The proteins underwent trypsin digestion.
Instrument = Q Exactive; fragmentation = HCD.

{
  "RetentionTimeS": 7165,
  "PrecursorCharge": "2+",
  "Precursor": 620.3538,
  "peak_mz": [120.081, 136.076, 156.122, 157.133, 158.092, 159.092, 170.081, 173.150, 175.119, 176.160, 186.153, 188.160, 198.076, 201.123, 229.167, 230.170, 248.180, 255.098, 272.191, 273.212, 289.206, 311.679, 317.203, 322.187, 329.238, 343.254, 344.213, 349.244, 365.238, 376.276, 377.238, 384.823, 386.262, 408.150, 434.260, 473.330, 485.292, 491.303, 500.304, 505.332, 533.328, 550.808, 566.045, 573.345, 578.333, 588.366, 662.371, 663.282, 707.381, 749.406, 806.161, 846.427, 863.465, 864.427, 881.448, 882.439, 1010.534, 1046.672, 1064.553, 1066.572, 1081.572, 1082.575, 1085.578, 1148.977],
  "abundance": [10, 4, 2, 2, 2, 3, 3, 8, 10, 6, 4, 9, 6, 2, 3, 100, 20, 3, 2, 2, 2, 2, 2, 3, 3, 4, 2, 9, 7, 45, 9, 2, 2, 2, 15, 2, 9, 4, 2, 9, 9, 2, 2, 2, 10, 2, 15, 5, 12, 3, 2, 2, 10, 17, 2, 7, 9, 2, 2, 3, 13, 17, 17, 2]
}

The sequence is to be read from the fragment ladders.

Neutral precursor mass: 1238.693 Da, from m/z 620.3538 at charge 2+.

y ladder, starting at 19.018 for water plus a proton, read from the C-terminus:
y1 376.276: +357.258 = K(+229.16)
y2 491.303: +115.027 = D
y3 578.333: +87.030 = S
y4 707.381: +129.048 = E
y ion 863.465: +156.084 = a gap consistent with R, or G + V
Last y -> MH+ (whole peptide): 376.24 = F with the terminal +229.16

The b-ion series, read from the N-terminus, with a start of 1.007 (one proton):
b1 377.238: +376.231 = F with the terminal +229.16
b2 434.260: +57.022 = G
b3 533.328: +99.068 = V
b4 662.371: +129.043 = E
b5 749.406: +87.035 = S
b6 864.427: +115.021 = D
Delta (MH+ - H2O - last b): 357.26 = K(+229.16)

Peptide: [+229.1629]-FGVESDK[+229.1629] | calculated mass: 1238.691 Da.

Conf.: 99%
Explained peaks:
- 120.081: F immonium
- 230.170: cleaved tag
- 349.244: a1
- 376.276: y1
- 377.238: b1
- 434.260: b2
- 491.303: y2
- 505.332: a3
- 533.328: b3
- 578.333: y3
- 662.371: b4
- 707.381: y4
- 749.406: b5
- 846.427: b6-H2O
- 863.465: y6
- 864.427: b6